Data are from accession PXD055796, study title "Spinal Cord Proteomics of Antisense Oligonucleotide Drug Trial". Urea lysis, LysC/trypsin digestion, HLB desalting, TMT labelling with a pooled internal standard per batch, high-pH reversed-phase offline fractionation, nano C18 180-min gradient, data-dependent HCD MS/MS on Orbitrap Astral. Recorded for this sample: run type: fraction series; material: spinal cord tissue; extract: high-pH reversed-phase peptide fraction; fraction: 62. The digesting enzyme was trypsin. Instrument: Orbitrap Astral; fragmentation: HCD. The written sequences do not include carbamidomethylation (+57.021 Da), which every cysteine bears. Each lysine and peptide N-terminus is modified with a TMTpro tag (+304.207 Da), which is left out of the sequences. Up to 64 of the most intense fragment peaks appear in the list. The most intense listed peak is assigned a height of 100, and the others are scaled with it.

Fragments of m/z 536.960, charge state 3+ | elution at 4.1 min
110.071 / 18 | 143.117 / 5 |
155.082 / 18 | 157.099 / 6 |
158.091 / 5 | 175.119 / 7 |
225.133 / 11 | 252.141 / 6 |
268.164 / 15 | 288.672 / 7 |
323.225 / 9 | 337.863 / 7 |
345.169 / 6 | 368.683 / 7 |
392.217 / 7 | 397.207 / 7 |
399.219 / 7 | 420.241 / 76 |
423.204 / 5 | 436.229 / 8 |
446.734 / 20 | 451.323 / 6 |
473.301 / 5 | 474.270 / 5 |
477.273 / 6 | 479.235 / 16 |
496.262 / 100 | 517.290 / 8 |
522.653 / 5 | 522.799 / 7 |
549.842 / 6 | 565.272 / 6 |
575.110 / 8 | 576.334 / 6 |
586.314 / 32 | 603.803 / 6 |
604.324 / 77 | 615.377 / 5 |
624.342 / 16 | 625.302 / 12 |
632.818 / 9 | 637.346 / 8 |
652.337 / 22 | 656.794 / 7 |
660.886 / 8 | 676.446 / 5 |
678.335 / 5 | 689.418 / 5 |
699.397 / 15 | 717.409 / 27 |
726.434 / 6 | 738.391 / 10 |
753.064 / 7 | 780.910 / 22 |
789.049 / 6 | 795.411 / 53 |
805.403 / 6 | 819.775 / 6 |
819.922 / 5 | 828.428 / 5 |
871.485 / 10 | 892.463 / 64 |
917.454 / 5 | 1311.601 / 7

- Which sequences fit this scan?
  * DPSLPGLEPSHR [0.99]

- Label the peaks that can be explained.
  110.071 → H immonium
155.082 → int(PG)
158.091 → y1-NH3
175.119 → y1
268.164 → int(LPG)
397.207 → int(PGLE)
420.241 → b1
446.734 → y8^2
479.235 → y4-NH3
496.262 → y4
517.290 → b2
576.334 → a3
586.314 → b3-H2O
604.324 → b3
625.302 → y5
689.418 → a4
699.397 → b4-H2O
717.409 → b4
738.391 → y6
795.411 → y7
871.485 → b6
892.463 → y8